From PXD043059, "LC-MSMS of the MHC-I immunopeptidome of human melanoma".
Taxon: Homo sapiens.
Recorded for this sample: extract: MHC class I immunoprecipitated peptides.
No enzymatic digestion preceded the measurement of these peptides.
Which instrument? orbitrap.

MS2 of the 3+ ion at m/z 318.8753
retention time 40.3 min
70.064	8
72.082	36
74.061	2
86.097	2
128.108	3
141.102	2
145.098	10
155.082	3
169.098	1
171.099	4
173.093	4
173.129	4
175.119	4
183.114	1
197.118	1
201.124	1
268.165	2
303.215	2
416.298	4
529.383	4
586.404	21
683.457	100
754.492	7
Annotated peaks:
175.12 → y1 +R
303.22 → y2 +K
416.30 → y3 +I
529.38 → y4 +L
586.40 → y5 +G
683.46 → y6 +P
754.49 → y7 +A
201.12 → b2 +VT
183.11 → b2-18
173.13 → a2
141.10 → AP-28 internal
145.10 → TA-28 internal
155.08 → PG internal
169.10 → AP internal
173.09 → TA internal
268.17 → PGL internal
70.06 → imm P
72.08 → imm V
74.06 → imm T
86.10 → imm L/I
Interpretation: VTAPGLIKR
Confidence: very high, 99%
Mods: none
Monoisotopic mass: 953.6022 Da
Backbone bonds with an ion: 7 of 8
Species: Homo sapiens
Neutral mass: 953.604 Da
Residues whose order the peaks leave open: V1-T2